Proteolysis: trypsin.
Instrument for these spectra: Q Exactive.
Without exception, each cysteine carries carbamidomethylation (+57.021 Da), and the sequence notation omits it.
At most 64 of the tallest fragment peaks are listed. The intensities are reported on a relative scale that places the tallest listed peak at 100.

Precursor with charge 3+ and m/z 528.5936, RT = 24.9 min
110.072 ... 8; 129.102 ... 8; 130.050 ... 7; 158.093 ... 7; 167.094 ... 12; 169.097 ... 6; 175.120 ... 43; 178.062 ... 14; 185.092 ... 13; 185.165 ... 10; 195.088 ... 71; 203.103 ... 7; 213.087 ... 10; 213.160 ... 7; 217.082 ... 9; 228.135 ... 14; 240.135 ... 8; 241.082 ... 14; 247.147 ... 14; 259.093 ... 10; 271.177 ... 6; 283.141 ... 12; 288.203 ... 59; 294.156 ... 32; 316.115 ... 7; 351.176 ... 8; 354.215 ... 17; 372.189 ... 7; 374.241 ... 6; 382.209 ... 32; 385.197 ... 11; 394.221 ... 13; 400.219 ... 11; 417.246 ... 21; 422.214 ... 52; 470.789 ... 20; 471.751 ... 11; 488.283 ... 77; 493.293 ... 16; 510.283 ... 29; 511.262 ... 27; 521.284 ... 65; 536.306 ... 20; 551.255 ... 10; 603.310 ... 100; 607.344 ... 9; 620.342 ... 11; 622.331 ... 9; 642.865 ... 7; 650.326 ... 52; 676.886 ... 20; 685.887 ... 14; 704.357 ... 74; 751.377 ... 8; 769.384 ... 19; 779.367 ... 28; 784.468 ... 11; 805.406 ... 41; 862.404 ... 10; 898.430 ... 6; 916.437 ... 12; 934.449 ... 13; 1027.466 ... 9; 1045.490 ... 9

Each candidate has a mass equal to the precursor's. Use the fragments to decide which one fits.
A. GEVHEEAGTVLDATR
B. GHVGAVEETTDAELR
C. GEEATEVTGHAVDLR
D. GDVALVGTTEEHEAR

B fits best. Compare the matched b and y ions: 1 for A, 15 for B, 3 for C and 1 for D.

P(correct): 99%
Fragment matches:
y_5+	603.310
y_4+	488.283
y_6+	704.357
b_2+	195.088
b_6+	521.284
y_2+	288.203
b_7+	650.326
b_5+	422.214
y_1+	175.120
y_7+	805.406
b_3+	294.156
b_8+	779.367
y_3+	417.246
internal EE-H2O	241.082
internal VGA	228.135
y_8+	934.449
internal TT-H2O	185.092
a_5+	394.221
y_8-H2O+	916.437
a_2+	167.094
y_3-NH3+	400.219
b_9-H2O+	862.404
internal EE	259.093
a_7+	622.331
internal TD	217.082
b_4+	351.176
a_8+	751.377
Imm-H	110.072
y_1-NH3+	158.093
internal TT	203.103
internal DAE	316.115
y_2-NH3+	271.177